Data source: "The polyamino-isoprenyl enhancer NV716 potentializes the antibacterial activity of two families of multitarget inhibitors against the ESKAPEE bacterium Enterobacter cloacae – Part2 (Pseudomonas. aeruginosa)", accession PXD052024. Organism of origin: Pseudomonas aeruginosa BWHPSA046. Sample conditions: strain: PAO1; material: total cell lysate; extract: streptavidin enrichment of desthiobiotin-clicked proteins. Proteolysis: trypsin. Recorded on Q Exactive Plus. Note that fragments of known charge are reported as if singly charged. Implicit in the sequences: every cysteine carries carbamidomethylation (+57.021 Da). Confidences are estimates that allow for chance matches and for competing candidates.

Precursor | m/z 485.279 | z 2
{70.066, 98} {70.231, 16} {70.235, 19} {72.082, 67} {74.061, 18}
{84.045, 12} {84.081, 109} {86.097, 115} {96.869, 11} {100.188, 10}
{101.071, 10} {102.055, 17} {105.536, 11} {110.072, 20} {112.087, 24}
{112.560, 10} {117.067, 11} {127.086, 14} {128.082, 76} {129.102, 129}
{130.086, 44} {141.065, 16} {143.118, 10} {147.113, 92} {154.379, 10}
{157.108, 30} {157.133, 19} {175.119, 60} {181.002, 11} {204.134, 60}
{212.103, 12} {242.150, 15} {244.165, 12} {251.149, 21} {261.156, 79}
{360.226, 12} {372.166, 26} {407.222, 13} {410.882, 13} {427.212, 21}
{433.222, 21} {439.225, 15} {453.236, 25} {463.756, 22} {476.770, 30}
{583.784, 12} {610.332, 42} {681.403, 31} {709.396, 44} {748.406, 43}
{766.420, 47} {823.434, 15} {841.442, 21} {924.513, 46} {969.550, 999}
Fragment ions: 147.11 [y1]; 204.13 [y2]; 261.16 [y3]; 360.23 [y4]; 407.22 [y9(2+)]; 610.33 [b6]; 709.40 [b7]; 766.42 [b8]; 823.43 [b9]; 129.10 [y1-18]; 130.09 [y1-17]; 748.41 [b8-18]; 681.40 [a7]; 476.77 [parent-17(2+)]; 969.55 [parent]; 70.07 [Imm-P]; 72.08 [Imm-V]; 84.05 [Imm-E-18]; 84.08 [Imm-K-17]; 102.06 [Imm-E]; 112.09 [Imm-R-17]
Interpretation: RPEVGAVGGK, probability 0.99
Intensity explained: 72% | Bond coverage: 5 of 9 | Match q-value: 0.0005 | Order not shown by the fragments: P2-A6